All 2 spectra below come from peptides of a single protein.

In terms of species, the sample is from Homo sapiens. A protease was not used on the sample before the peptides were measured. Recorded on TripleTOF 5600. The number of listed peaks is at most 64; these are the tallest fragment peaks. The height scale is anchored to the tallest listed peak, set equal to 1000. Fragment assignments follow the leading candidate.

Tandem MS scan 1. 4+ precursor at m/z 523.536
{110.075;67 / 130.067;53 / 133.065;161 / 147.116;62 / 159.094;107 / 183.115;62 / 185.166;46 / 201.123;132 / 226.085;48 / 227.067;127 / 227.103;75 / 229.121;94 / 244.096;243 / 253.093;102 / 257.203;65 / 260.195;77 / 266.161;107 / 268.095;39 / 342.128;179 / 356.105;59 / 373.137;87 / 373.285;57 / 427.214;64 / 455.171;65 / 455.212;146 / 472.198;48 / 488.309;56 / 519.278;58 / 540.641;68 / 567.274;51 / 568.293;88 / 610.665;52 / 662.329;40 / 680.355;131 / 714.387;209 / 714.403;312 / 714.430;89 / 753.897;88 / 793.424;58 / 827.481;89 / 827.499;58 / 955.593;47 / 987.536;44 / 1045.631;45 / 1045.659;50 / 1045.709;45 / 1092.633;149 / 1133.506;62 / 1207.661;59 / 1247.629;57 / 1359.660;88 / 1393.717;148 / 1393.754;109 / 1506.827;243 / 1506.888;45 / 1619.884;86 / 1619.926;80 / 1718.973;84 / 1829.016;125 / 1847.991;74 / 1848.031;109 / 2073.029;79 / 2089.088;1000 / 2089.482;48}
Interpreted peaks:
- 260.195: y2+
- 373.285: y3+
- 488.309: y4+
- 714.403: y6+
- 827.481: y7+
- 955.593: y8+
- 1092.633: y9+
- 1207.661: y10+
- 1393.754: y11+
- 1506.827: y12+
- 1619.926: y13+
- 540.641: y13+++
- 1718.973: y14+
- 1848.031: y15+
- 244.096: b2+
- 373.137: b3+
- 472.198: b4+
- 226.085: b2-H2O+
- 227.067: b2-NH3+
- 356.105: b3-NH3+
- 455.171: b4-NH3+
- 567.274: b5-H2O+
- 680.355: b6-H2O+
- 1247.629: b10-NH3+
- 519.278: parent-NH3++++
- 342.128: int PED
- 455.212: int IPED
- 159.094: W immonium
Call: DQEVILWDHKIPEDILK [0.99]

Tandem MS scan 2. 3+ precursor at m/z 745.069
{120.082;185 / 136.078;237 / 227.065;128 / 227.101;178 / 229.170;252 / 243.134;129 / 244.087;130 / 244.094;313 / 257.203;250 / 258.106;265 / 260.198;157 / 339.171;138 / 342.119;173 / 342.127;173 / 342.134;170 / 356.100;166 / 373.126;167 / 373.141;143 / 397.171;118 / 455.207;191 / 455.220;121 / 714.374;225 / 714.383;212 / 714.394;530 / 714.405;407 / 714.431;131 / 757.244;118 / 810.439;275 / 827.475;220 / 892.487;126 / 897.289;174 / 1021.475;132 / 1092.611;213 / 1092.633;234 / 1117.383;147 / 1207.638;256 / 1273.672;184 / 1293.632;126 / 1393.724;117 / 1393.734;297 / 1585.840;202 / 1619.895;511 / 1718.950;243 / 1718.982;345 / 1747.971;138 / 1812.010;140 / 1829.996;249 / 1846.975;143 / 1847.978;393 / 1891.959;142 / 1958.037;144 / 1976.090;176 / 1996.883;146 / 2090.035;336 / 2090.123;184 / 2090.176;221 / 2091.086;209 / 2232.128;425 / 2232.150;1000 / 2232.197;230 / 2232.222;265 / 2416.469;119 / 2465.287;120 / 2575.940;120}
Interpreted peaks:
- 260.198: y2+
- 714.405: y6+
- 827.475: y7+
- 1092.633: y9+
- 1207.638: y10+
- 1393.734: y11+
- 1619.895: y13+
- 810.439: y13++
- 1718.982: y14+
- 1847.978: y15+
- 1976.090: y16+
- 2091.086: y17+
- 258.106: b3+
- 1829.996: y15-H2O+
- 1958.037: y16-H2O+
- 342.127: int PED
- 455.207: int IPED
Call: AADQEVILWDHKIPEDILK [0.99]

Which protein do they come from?
Golgi-resident adenosine 3',5'-bisphosphate 3'-phosphatase (BPNT2, Q9NX62).

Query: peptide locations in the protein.
AADQEVILWDHKIPEDILK (138-156), DQEVILWDHKIPEDILK (140-156).

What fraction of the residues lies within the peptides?
Coverage by residue: 19 of 359 (5%).